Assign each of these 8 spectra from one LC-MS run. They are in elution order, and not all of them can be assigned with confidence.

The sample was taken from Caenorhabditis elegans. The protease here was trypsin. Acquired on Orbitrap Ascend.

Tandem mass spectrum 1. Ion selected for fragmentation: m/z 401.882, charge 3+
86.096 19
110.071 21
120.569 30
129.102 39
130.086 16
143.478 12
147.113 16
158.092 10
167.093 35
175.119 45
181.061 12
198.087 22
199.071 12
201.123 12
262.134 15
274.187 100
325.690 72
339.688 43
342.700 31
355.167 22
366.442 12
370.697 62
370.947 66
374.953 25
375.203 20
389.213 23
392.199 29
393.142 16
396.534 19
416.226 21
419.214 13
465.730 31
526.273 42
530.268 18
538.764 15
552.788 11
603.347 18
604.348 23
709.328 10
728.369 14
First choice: VDRLH[+57.0215]HDVR (confidence 0.50); alternatively VD[+57.0215]RLHHDVR (confidence 0.20)
Fragment matches (top candidate):
86.096 19 imm. L/I
110.071 21 imm. H
120.569 30 none
129.102 39 none
130.086 16 none
143.478 12 none
147.113 16 none
158.092 10 y(1)-NH3
167.093 35 none
175.119 45 y(1)
181.061 12 none
198.087 22 none
199.071 12 none
201.123 12 none
262.134 15 none
274.187 100 y(2)
325.690 72 none
339.688 43 b(5)^2
342.700 31 none
355.167 22 none
366.442 12 none
370.697 62 none
370.947 66 none
374.953 25 none
375.203 20 none
389.213 23 y(3)
392.199 29 none
393.142 16 none
396.534 19 none
416.226 21 none
419.214 13 none
465.730 31 b(7)^2
526.273 42 y(4)
530.268 18 none
538.764 15 none
552.788 11 y(8)^2
603.347 18 none
604.348 23 none
709.328 10 none
728.369 14 none

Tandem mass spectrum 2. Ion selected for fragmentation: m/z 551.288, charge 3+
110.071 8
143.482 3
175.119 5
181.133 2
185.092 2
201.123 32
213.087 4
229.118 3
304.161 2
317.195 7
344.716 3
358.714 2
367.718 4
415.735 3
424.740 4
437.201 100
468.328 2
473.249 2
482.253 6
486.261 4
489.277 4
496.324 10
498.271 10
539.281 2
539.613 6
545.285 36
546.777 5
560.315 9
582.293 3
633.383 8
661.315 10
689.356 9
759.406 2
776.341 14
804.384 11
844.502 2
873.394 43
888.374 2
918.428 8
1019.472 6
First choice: [+42.0106]-RLLAHTNDEATNVR (confidence 0.65)
Fragment matches:
110.071 8 imm. H
143.482 3 none
175.119 5 y(1)
181.133 2 none
185.092 2 none
201.123 32 none
213.087 4 none
229.118 3 none
304.161 2 none
317.195 7 b(5)^2
344.716 3 none
358.714 2 b(6)-H2O^2
367.718 4 b(6)^2
415.735 3 b(7)-H2O^2
424.740 4 b(7)^2
437.201 100 none
468.328 2 a(4)
473.249 2 b(8)-H2O^2
482.253 6 b(8)^2
486.261 4 none
489.277 4 y(4)
496.324 10 b(4)
498.271 10 none
539.281 2 none
539.613 6 none
545.285 36 precursor-H2O^3
546.777 5 b(9)^2
560.315 9 y(5)
582.293 3 b(10)^2
633.383 8 b(5)
661.315 10 none
689.356 9 y(6)
759.406 2 none
776.341 14 none
804.384 11 y(7)
844.502 2 none
873.394 43 none
888.374 2 none
918.428 8 y(8)
1019.472 6 y(9)

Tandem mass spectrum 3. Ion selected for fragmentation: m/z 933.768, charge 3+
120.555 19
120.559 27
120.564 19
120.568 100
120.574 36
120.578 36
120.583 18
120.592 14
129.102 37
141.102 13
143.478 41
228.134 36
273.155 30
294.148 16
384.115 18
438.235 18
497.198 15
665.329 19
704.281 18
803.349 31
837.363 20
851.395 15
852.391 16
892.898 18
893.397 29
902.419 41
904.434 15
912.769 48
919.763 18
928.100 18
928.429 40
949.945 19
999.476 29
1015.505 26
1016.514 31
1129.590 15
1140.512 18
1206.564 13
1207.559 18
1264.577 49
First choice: SK[+57.0215]DSNDVVILNSNSESTTGEENKM[+15.9949]K (confidence 0.30)
Fragment matches:
120.555 19 none
120.559 27 none
120.564 19 none
120.568 100 none
120.574 36 none
120.578 36 none
120.583 18 none
120.592 14 none
129.102 37 y(1)-H2O
141.102 13 none
143.478 41 none
228.134 36 none
273.155 30 b(2)
294.148 16 y(2)
384.115 18 none
438.235 18 none
497.198 15 none
665.329 19 y(5)
704.281 18 b(6)
803.349 31 b(7)
837.363 20 none
851.395 15 y(7)
852.391 16 none
892.898 18 y(16)^2
893.397 29 y(16)^2 13C
902.419 41 b(8)
904.434 15 none
912.769 48 none
919.763 18 none
928.100 18 precursor-NH3^3
928.429 40 precursor-NH3^3 13C
949.945 19 none
999.476 29 none
1015.505 26 b(9)
1016.514 31 b(9) 13C
1129.590 15 none
1140.512 18 y(10)
1206.564 13 y(22)^2
1207.559 18 none
1264.577 49 none

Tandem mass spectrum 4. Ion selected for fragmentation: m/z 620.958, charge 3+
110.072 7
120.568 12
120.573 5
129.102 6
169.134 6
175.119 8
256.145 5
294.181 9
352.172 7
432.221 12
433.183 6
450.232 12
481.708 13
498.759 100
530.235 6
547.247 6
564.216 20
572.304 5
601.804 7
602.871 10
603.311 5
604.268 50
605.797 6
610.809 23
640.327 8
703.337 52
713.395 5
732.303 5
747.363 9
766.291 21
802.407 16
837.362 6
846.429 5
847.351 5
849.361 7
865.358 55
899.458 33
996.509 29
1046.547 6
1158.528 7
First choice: [+27.9949]-NDNAHWVPPVVGDQER (confidence 0.70)
Fragment matches:
110.072 7 imm. H
120.568 12 none
120.573 5 none
129.102 6 none
169.134 6 none
175.119 8 y(1)
256.145 5 none
294.181 9 int(VPP)
352.172 7 y(6)^2
432.221 12 y(3)
433.183 6 b(7)^2
450.232 12 y(8)^2
481.708 13 b(8)^2
498.759 100 y(9)^2
530.235 6 b(9)^2
547.247 6 y(4)
564.216 20 none
572.304 5 none
601.804 7 none
602.871 10 none
603.311 5 none
604.268 50 y(5)
605.797 6 none
610.809 23 none
640.327 8 none
703.337 52 y(6)
713.395 5 none
732.303 5 none
747.363 9 none
766.291 21 b(6)
802.407 16 y(7)
837.362 6 a(7)
846.429 5 none
847.351 5 b(7)-H2O
849.361 7 none
865.358 55 b(7)
899.458 33 y(8)
996.509 29 y(9)
1046.547 6 none
1158.528 7 b(10)

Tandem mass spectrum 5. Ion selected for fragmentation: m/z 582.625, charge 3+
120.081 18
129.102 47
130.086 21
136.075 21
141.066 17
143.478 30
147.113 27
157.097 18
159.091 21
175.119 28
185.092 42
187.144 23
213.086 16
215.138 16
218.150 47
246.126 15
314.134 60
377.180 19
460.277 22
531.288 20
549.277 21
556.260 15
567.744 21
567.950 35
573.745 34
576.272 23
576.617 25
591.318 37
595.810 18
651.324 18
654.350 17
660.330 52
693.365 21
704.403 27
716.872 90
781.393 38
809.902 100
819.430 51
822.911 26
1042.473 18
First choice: [+26.0157]-TGELEENKDIMLEAK (confidence 0.75)
Fragment matches:
120.081 18 none
129.102 47 y(1)-H2O
130.086 21 y(1)-NH3
136.075 21 none
141.066 17 none
143.478 30 none
147.113 27 y(1)
157.097 18 a(2)
159.091 21 none
175.119 28 none
185.092 42 b(2)
187.144 23 none
213.086 16 none
215.138 16 none
218.150 47 y(2)
246.126 15 none
314.134 60 b(3)
377.180 19 none
460.277 22 y(4)
531.288 20 y(9)^2
549.277 21 none
556.260 15 b(5)
567.744 21 none
567.950 35 none
573.745 34 none
576.272 23 none
576.617 25 precursor-H2O^3
591.318 37 y(5)
595.810 18 y(10)^2
651.324 18 y(11)-H2O^2
654.350 17 none
660.330 52 y(11)^2
693.365 21 none
704.403 27 y(6)
716.872 90 y(12)^2
781.393 38 y(13)^2
809.902 100 y(14)^2
819.430 51 y(7)
822.911 26 none
1042.473 18 b(9)

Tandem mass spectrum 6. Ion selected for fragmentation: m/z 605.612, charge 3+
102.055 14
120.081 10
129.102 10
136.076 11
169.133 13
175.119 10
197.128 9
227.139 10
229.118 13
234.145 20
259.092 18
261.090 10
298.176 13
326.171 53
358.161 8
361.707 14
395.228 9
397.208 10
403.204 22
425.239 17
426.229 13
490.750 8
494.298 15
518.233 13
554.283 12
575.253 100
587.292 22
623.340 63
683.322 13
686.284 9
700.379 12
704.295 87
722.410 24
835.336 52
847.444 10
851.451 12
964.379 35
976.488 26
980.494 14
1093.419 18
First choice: [+42.0106]-LAAPVEVEEMEGDNNR (confidence 0.85)
Taxon: Caenorhabditis elegans; Order not shown by the fragments: L1-A2
Fragment matches:
102.055 14 imm. E
120.081 10 none
129.102 10 none
136.076 11 none
169.133 13 int(PV-CO)
175.119 10 y(1)
197.128 9 int(PV)
227.139 10 b(2)
229.118 13 int(VE)
234.145 20 none
259.092 18 int(EE)
261.090 10 int(EM)
298.176 13 b(3)
326.171 53 int(PVE)
358.161 8 int(EVE)
361.707 14 none
395.228 9 b(4)
397.208 10 int(APVE)
403.204 22 y(3)
425.239 17 int(PVEV)
426.229 13 none
490.750 8 none
494.298 15 b(5)
518.233 13 y(4)
554.283 12 int(PVEVE)
575.253 100 y(5)
587.292 22 none
623.340 63 b(6)
683.322 13 int(PVEVEE)
686.284 9 y(6)-H2O
700.379 12 none
704.295 87 y(6)
722.410 24 b(7)
835.336 52 y(7)
847.444 10 none
851.451 12 b(8)
964.379 35 y(8)
976.488 26 none
980.494 14 b(9)
1093.419 18 y(9)

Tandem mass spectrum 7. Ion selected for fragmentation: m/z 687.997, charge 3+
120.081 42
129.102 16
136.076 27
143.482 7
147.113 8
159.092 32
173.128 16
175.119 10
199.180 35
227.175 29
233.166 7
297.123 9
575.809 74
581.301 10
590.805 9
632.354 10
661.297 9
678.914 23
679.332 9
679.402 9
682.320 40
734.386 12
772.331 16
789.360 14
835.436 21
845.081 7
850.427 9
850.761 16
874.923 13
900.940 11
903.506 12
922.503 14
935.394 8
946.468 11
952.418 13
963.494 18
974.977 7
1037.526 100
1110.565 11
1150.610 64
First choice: KYEAFQYFQTC[+57.0215]EAVKK plus a sodium ion in place of a proton (+21.982 Da), site not determined (confidence 0.40)
Fragment matches:
120.081 42 imm. F
129.102 16 y(1)-H2O
136.076 27 imm. Y
143.482 7 none
147.113 8 y(1)
159.092 32 none
173.128 16 none
175.119 10 none
199.180 35 none
227.175 29 none
233.166 7 none
297.123 9 none
575.809 74 none
581.301 10 none
590.805 9 none
632.354 10 none
661.297 9 b(5)
678.914 23 none
679.332 9 none
679.402 9 none
682.320 40 precursor-NH3^3
734.386 12 y(6)
772.331 16 b(6)-NH3
789.360 14 b(6)
835.436 21 y(7)
845.081 7 none
850.427 9 none
850.761 16 none
874.923 13 none
900.940 11 none
903.506 12 none
922.503 14 none
935.394 8 b(7)-NH3
946.468 11 y(8)-NH3
952.418 13 b(7)
963.494 18 y(8)
974.977 7 none
1037.526 100 none
1110.565 11 y(9)
1150.610 64 none

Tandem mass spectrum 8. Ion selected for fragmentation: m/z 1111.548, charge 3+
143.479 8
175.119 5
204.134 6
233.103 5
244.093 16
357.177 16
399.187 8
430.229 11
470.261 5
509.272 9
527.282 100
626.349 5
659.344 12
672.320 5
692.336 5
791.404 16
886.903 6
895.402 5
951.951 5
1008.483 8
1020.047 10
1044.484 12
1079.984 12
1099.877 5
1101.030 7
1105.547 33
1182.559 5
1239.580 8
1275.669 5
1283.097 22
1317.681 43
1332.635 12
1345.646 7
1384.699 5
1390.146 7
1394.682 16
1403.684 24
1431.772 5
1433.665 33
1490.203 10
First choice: no confident match